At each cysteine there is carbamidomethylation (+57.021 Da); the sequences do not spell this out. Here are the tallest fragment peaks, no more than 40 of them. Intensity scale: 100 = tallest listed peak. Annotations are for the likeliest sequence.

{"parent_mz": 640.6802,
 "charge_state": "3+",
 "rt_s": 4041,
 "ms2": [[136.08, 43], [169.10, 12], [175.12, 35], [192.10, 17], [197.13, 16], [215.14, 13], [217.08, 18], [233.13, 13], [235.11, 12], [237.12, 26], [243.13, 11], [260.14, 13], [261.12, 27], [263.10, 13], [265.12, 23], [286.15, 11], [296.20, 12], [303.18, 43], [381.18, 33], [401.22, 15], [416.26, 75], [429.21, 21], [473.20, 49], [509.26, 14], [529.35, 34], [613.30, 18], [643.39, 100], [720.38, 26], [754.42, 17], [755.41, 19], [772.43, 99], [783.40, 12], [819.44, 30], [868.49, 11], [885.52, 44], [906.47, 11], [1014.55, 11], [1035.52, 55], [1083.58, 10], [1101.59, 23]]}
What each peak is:
ion	m/z
y1	175.12
y2	303.18
y3	416.26
y4	529.35
y5	643.39
y6	772.43
y7	885.52
y8	1014.55
y9	1101.59
b2	265.12
b6	720.38
b7	819.44
b8	906.47
b9	1035.52
y2-17	286.15
y6-18	754.42
y6-17	755.41
y7-17	868.49
y9-18	1083.58
b7-18^2	401.22
b9-18^2	509.26
a2	237.12
int(PV)	197.13
int(EL-28)	215.14
int(SE)	217.08
int(EL)	243.13
int(MK)	260.14
int(PVV)	296.20
immonium Y	136.08
First choice: YTMKPVVSELENLLQR
Probability correct: 0.99
Modified residues: none | Error: +0.1 ppm | Matched intensity: 79% | Cleavages seen: 11 of 15 | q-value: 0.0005 | Protein: Phosphoglycerate kinase (PSYICH_LOCUS11783, A0A9P0D9P9) | Protein's organism: Psylliodes chrysocephalus | Observed mass: 1919.019 Da | Order not shown by the fragments: Y1-T2, M3-V6

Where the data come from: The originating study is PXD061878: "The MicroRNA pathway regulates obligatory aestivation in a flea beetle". Organism(s): Psylliodes chrysocephalus. Sample details: material: whole body, adult females (pool of 4). The protease used was trypsin. Fragmentation was carried out by HCD, with Q Exactive as the instrument.